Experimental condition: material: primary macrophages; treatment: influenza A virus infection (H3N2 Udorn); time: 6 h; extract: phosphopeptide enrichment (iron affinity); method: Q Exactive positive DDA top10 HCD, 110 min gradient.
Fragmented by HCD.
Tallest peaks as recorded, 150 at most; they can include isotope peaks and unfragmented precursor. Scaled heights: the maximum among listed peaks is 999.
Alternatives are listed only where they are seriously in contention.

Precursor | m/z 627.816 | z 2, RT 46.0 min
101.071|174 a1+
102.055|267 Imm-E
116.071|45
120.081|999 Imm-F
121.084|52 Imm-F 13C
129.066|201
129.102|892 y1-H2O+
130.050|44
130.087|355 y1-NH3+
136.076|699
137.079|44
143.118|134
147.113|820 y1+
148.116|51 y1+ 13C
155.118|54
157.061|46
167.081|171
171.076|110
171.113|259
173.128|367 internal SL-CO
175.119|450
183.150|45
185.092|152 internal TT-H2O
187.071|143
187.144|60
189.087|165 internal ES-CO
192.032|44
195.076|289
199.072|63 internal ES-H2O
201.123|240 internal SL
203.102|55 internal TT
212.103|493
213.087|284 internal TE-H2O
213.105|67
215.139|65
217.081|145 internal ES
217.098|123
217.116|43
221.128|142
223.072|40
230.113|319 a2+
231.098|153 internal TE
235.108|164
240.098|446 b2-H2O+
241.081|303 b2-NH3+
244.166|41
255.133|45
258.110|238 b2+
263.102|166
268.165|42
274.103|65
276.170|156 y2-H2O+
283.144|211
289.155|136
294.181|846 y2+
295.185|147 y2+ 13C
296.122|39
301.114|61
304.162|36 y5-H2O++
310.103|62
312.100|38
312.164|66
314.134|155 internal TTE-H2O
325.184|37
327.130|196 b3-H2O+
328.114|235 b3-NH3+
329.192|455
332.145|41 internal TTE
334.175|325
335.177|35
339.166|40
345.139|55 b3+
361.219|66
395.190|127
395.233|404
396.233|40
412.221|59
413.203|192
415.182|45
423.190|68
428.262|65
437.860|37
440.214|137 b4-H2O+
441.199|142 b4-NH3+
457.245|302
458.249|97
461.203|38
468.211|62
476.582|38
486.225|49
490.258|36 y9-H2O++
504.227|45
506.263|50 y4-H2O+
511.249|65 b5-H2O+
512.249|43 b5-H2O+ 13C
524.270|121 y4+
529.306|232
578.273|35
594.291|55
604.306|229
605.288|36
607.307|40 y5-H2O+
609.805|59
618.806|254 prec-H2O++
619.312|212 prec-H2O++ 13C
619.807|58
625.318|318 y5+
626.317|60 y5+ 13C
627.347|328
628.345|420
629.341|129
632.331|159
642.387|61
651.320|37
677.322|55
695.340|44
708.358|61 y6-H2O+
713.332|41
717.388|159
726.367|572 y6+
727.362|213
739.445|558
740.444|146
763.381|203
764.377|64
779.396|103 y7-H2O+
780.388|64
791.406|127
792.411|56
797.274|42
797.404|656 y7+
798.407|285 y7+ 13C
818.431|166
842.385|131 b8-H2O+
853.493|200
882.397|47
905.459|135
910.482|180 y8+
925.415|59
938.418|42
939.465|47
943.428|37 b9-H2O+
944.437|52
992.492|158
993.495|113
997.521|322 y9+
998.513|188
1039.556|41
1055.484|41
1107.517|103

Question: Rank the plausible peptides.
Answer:
* QESLATTETFK: 0.99